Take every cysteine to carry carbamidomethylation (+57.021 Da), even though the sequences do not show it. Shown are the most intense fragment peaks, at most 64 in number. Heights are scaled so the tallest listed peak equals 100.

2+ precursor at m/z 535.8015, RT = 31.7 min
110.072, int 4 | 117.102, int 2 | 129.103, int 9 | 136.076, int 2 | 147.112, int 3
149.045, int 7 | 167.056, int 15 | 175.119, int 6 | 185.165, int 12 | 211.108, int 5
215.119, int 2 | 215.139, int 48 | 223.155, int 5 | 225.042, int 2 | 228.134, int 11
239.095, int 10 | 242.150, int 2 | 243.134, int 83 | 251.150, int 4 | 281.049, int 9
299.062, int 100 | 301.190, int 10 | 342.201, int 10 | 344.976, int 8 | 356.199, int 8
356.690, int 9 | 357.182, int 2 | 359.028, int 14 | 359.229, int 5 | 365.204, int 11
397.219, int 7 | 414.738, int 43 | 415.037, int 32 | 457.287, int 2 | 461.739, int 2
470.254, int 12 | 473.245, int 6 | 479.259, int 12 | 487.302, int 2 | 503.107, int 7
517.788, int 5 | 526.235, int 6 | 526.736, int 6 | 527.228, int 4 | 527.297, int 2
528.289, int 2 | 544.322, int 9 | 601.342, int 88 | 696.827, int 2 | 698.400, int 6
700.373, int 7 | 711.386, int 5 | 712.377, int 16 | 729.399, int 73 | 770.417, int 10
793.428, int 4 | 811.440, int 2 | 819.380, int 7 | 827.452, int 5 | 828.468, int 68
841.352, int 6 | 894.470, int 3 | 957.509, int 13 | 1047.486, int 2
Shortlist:
* LEVQGSRPGK 99%
Monoisotopic mass: 1069.5880 Da; Precursor error: +0.4 ppm; Bonds covered: 8 of 9; Residues the ladder does not order: P8-G9
Matched peaks:
- y6, 601.34
- b2, 243.13
- y7, 729.40
- y8, 828.47
- a2, 215.14
- y8^2, 414.74
- y7-17, 712.38
- y9, 957.51
- y9^2, 479.26
- y7^2, 365.20
- VQ internal, 228.13
- b3, 342.20
- y3, 301.19
- b7, 770.42
- y1-18, 129.10
- y7-17^2, 356.69
- y5, 544.32
- y7-18^2, 356.20
- y7-18, 711.39
- y1, 147.11
- y4, 457.29
- y8-17, 811.44

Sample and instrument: Sample organism: Homo sapiens. Tandem mass spectra were obtained by HCD.